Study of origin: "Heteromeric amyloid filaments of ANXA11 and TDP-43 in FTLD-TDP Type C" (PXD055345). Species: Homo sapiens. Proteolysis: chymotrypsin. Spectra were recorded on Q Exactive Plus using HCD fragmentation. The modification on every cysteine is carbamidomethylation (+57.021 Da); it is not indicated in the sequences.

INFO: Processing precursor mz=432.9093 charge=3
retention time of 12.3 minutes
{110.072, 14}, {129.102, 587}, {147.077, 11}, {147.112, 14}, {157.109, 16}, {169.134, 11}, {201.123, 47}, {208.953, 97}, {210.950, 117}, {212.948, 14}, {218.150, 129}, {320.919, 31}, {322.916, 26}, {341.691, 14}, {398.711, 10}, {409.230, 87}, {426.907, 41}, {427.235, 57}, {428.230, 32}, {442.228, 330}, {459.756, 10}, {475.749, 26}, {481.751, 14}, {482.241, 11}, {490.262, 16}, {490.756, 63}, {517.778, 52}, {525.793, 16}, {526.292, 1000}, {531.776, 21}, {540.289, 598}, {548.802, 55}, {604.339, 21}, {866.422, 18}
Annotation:
b(12)++ 540.289
b(10)++ 442.228
y(2) 218.150
b(11)++ 490.756
parent-NH3+++ 427.235
y(2)-NH3 201.123
parent-H2O+++ 426.907
b(13)++ 604.339
b(12)-NH3++ 531.776
b(10)-NH3 866.422
b(11)-H2O++ 481.751
b(7)++ 341.691
b(11)-NH3++ 482.241
b(9)++ 398.711
Top candidate: RGPGASRGGSPVKA
Est. probability: 90%
PTMs: none; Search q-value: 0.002; Protein: Myelin-associated oligodendrocyte basic protein (MOBP, Q13875); Protein positions: 166-179; Precursor neutral mass: 1295.706 Da; Peptide ends: one end was not made by the enzyme; Residues whose order the peaks leave open: R1-R7